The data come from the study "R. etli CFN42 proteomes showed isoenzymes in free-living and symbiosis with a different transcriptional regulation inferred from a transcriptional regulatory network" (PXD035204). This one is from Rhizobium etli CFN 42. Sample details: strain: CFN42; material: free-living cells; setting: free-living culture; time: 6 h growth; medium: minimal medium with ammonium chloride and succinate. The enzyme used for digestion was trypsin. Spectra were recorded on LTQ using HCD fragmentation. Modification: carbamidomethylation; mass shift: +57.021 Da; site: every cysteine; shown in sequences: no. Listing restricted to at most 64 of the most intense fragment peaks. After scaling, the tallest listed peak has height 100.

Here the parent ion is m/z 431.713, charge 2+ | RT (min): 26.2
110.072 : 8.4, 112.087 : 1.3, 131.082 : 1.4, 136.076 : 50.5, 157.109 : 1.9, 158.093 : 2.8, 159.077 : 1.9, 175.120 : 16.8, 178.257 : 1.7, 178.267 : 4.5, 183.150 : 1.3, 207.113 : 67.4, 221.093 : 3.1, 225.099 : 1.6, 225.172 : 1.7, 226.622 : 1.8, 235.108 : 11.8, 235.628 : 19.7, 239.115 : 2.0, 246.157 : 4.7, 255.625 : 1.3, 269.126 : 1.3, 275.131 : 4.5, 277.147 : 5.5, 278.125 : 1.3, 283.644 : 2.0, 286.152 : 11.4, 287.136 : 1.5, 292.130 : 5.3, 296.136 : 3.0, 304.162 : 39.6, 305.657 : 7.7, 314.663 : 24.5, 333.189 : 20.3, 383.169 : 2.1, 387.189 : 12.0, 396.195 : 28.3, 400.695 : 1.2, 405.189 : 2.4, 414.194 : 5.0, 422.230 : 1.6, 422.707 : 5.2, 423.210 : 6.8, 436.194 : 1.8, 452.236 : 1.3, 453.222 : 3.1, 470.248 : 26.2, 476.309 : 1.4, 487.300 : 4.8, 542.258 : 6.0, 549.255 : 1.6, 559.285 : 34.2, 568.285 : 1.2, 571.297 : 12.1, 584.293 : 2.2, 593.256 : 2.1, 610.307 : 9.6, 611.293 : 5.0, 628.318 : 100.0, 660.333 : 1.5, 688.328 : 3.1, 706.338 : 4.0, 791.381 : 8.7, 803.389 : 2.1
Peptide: AYGTHSAR (confidence 99%)
Chemical formula: C36H55N13O12 | Calculated monoisotopic mass: 861.4093 Da | Bond coverage: 7 of 7 | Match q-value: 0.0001 | Protein: Hypothetical conserved protein (RHE_CH02313, Q2K7U3) | Residues whose order the peaks leave open: none
Ions assigned:
| m/z | ion |
|---|---|
| 110.07 | immonium H |
| 112.09 | immonium R-NH3 |
| 131.08 | GT-CO internal |
| 136.08 | immonium Y |
| 157.11 | y1-H2O |
| 158.09 | y1-NH3 |
| 159.08 | GT internal |
| 175.12 | y1 |
| 207.11 | a2 |
| 221.09 | YG internal |
| 225.10 | HS internal |
| 226.62 | y4-H2O²⁺ |
| 235.11 | b2 |
| 235.63 | y4²⁺ |
| 239.12 | TH internal |
| 246.16 | y2 |
| 277.15 | y5-H2O²⁺ |
| 278.13 | GTH-H2O internal |
| 286.15 | y5²⁺ |
| 292.13 | b3 |
| 296.14 | GTH internal |
| 305.66 | y6-H2O²⁺ |
| 314.66 | y6²⁺ |
| 333.19 | y3 |
| 383.17 | GTHS internal |
| 387.19 | y7-H2O²⁺ |
| 396.20 | y7²⁺ |
| 422.71 | p-H2O²⁺ |
| 452.24 | y4-H2O |
| 453.22 | y4-NH3 |
| 470.25 | y4 |
| 571.30 | y5 |
| 610.31 | y6-H2O |
| 611.29 | y6-NH3 |
| 628.32 | y6 |
| 791.38 | y7 |
Likely also present: RISSDER (2+, m/z 431.72): y2 304.16, b5 559.29, y5 593.26, b6 688.33, y6 706.34